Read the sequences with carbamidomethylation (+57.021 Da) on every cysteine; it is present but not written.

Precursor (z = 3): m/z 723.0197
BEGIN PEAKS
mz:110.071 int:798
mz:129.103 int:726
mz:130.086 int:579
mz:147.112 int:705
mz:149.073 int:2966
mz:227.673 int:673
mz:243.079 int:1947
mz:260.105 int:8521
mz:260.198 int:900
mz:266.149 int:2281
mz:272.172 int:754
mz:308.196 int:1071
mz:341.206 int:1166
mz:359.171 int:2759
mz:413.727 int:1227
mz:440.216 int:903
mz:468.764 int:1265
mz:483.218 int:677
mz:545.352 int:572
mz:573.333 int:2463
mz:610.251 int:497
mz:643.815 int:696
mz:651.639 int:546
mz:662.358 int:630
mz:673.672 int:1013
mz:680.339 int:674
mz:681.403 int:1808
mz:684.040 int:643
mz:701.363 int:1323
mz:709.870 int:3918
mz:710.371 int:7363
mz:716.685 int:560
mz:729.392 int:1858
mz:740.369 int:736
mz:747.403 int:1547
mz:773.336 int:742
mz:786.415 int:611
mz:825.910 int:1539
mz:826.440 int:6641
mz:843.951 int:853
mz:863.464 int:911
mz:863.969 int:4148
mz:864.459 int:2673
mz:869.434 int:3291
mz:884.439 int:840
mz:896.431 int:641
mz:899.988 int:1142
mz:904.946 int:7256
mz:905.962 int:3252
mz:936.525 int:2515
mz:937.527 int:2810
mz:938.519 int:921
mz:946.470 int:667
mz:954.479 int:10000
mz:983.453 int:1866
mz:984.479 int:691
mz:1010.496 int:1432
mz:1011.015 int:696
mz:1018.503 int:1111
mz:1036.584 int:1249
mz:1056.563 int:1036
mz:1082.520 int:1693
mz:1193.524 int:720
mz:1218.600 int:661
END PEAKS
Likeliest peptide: MQVASGNGDRDPLPPGWEIK
Match probability: 99%
Elemental formula: C94H147N27O30S | Monoisotopic mass: 2166.0528 Da | Bonds covered: 11 of 19 | Organism: Homo sapiens | Observed mass: 2166.037 Da | Termini: one end was not made by the enzyme
Peak assignments: y1-H2O = 129.103, y1-NH3 = 130.086, y1 = 147.112, b2-NH3 = 243.079, b2 = 260.105, y2 = 260.198, PLP internal = 308.196, b3 = 359.171, y7++ = 413.727, PPGWEI internal = 680.339, y6 = 729.392, y13++ = 740.369, y15++ = 825.910, y7 = 826.440, y16++ = 869.434, y17-NH3++ = 896.431, y17++ = 904.946, y18++ = 954.479, y19++ = 1018.503, y9 = 1036.584

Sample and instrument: Sampled organism(s): Homo sapiens. Recorded for this sample: material: colon biopsy tissue; clinical group: severe ulcerative colitis; treatment: none (no infliximab history). Protein cleavage by trypsin. Peptides were fragmented with HCD and the spectra were recorded on Orbitrap Exploris 480.